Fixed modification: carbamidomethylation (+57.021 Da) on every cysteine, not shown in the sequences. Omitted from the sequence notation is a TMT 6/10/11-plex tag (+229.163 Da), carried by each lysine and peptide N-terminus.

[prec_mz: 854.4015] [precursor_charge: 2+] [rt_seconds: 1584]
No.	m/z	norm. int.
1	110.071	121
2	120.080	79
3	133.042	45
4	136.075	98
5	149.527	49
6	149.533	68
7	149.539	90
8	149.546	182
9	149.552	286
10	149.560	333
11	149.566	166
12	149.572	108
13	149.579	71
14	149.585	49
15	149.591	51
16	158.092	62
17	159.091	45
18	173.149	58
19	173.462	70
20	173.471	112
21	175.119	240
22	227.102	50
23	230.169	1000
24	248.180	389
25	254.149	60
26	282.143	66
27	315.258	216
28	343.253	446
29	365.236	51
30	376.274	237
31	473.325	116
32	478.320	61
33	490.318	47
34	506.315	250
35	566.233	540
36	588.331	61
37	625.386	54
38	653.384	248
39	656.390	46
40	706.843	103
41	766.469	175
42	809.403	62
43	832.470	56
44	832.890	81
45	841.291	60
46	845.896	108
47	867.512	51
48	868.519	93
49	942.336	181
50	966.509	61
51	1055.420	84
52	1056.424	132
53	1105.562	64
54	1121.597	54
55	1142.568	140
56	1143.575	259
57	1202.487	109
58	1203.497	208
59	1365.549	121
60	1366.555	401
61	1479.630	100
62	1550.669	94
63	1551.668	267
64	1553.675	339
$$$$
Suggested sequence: LYFITCN(+0.98)SCGSR
Est. probability: 0.99
Mass error: -4.4 ppm | Matched intensity: 45% | Bonds covered: 7 of 11 | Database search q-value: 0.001 | Organism: Chaetomium thermophilum | Neutral mass: 1706.788 Da
Peak labels:
120.080 Imm-F
133.042 Imm-C(cam)
136.075 Imm-Y
158.092 y_1-NH3
175.119 y_1
230.169 tag ion
315.258 a_1
343.253 b_1
478.320 a_2
506.315 b_2
566.233 y_5
625.386 a_3
653.384 b_3
766.469 b_4
841.291 y_7
845.896 p-NH3^2
867.512 b_5
942.336 y_8
1055.420 y_9
1142.568 b_7
1202.487 y_10
1365.549 y_11

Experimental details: This one is from Thermochaetoides thermophila. Recorded for this sample: strain: CGMCC 3.17990; material: mycelium; medium: CCM medium; time: 3 days growth; temperature: 30, 50 and 55 °C mixed in one TMT set; fraction: 3. The protease here was trypsin. The instrument in this experiment was Q Exactive Plus; ions were fragmented by HCD.